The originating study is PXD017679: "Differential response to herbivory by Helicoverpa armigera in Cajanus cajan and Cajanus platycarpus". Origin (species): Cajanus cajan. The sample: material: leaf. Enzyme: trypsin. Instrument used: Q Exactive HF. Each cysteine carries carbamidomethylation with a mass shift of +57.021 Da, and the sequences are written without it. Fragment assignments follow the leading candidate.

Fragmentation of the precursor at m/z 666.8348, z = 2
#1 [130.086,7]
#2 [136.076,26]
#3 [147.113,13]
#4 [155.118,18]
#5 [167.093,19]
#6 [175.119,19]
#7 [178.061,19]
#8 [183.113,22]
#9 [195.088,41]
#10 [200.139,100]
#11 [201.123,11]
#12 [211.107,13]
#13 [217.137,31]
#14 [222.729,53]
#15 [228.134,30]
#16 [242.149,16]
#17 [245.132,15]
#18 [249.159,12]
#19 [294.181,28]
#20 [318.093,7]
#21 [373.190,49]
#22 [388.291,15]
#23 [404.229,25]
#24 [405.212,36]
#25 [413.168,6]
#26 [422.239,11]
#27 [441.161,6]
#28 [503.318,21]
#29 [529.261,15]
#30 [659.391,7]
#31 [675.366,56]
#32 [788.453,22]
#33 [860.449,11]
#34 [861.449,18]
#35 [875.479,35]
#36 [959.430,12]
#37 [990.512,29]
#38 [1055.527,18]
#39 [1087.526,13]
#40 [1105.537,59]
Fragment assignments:
mz,ion
130.086,y1-NH3+
147.113,y1+
183.113,int. SI-H2O
200.139,a2+
201.123,int. SI
211.107,b2-NH3+
228.134,b2+
318.093,int. DDS
388.291,y3+
441.161,b4-NH3+
503.318,y4+
675.366,y6+
788.453,y7+
875.479,y8+
990.512,y9+
1087.526,y10-H2O+
1105.537,y10+
Peptide: NLDDSIGDDKLK, probability 99%
Mods: none
Calculated mass: 1331.6569 Da
Precursor error: -1.4 ppm
Matched intensity: 48%
Bonds covered: 8 of 11